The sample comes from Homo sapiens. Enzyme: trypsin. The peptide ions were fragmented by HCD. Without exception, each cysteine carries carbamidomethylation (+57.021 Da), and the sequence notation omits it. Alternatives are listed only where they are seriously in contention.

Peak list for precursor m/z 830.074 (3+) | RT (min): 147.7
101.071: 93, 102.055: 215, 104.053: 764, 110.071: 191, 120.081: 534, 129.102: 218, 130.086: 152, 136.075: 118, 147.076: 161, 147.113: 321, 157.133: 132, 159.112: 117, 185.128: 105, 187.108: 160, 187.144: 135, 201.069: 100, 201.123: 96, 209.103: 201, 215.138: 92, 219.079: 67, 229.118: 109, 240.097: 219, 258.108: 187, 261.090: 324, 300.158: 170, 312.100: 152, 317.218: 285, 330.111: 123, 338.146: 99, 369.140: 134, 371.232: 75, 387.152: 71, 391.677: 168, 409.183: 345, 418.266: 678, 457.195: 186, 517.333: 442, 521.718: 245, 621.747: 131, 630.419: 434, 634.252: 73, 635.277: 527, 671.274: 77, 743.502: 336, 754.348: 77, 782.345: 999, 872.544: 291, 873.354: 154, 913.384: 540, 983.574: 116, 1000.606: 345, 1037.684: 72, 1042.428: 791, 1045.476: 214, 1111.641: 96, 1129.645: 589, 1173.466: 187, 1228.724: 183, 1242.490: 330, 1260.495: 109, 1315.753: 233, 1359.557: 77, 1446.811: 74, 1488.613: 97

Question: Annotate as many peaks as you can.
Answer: 147.113 is y1 +K; 317.218 is y3 +GI; 159.112 is y3(2+); 418.266 is y4 +T; 517.333 is y5 +V; 630.419 is y6 +L; 743.502 is y7 +I; 872.544 is y8 +E; 1000.606 is y9 +Q; 1129.645 is y10 +E; 1228.724 is y11 +V; 1315.753 is y12 +S; 209.103 is b2 +HA; 338.146 is b3 +E; 409.183 is b4 +A; 635.277 is b6 +PE; 782.345 is b7 +F; 391.677 is b7(2+); 913.384 is b8 +M; 457.195 is b8(2+); 1042.428 is b9 +E; 521.718 is b9(2+); 1173.466 is b10 +M; 1260.495 is b11 +S; 1359.557 is b12 +V; 1488.613 is b13 +E; 873.354 is b15(2+) +QE; 129.102 is y1-H2O; 130.086 is y1-NH3; 201.123 is y4-NH3(2+); 983.574 is y9-NH3; 1111.641 is y10-H2O; 1242.490 is b11-H2O; 621.747 is b11-H2O(2+); 754.348 is a7; 187.108 is int. SV; 201.069 is int. MS-H2O; 219.079 is int. MS; 229.118 is int. VE; 240.097 is int. EQ-H2O; 258.108 is int. EQ; 261.090 is int. ME; 369.140 is int. EQE-H2O; 387.152 is int. EQE; 634.252 is int. PEFME; 101.071 is imm. Q; 102.055 is imm. E; 104.053 is imm. M; 110.071 is imm. H; 120.081 is imm. F

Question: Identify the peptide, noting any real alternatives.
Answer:
  HAEAPEFMEMSVEQEILVTGIK | 99%

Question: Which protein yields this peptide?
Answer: ATP synthase F(1) complex subunit beta, mitochondrial (ATP5F1B, P06576), residues 167 to 188.